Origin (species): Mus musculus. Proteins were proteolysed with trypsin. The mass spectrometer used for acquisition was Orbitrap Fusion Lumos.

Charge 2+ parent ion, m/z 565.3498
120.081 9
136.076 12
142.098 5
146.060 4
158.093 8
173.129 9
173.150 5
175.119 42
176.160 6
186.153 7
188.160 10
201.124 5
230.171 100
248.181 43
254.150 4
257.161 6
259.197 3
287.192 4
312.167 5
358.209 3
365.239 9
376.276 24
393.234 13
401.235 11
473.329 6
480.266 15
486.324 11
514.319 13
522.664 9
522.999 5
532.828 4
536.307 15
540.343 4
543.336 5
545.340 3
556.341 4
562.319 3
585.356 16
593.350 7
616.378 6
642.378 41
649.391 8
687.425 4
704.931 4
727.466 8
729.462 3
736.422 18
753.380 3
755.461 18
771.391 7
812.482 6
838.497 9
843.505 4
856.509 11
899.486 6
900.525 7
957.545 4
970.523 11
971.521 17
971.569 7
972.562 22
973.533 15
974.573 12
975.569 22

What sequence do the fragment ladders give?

The precursor at m/z 565.3498, charge 2+, has a neutral mass of 1128.685 Da.

y series | from C-terminus | start H2O + H+ (19.018):
y1 175.119: +156.101 = R
y? 545.340: +370.221 = a gap, left open
y? 616.378: +71.038 = A
y? 729.462: +113.084 = L/I
y? 843.505: +114.043 = N
Interval from the last y ion to the full peptide (MH+): 286.19 = G with the terminal +229.16

The b ions, taken from the N-terminus, build up from a proton (1.007):
b1 287.192: +286.185 = G with the terminal +229.16
b2 401.235: +114.043 = N
b3 514.319: +113.084 = L/I
b4 585.356: +71.037 = A
b5 642.378: +57.022 = G
b6 755.461: +113.083 = L/I
b7 856.509: +101.048 = T
Whole peptide (MH+, less water) minus the last b ion: 255.17 = a gap that may be R + V (this step gives no order)

Between the cleavages of b 856.509 and y 175.119, by the precursor mass: 99.07 = V

So the match is [TMT6plex]-GNLAGLTVR, and its mass works out to 1128.682 Da. Telling L from I takes more than these masses.

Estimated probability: 99%
Interpreted peaks: 230.171 is intact tag | 175.119 is y1 | 642.378 is b5 | 755.461 is b6 | 585.356 is b4 | 514.319 is b3 | 486.324 is a3 | 856.509 is b7 | 401.235 is b2 | 838.497 is b7-18 | 158.093 is y1-17 | 727.466 is a6 | 257.161 is y2-17 | 616.378 is y6 | 843.505 is y8 | 287.192 is b1 | 556.341 is p-18(2+) | 259.197 is a1 | 545.340 is y5 | 729.462 is y7 | 358.209 is y3-17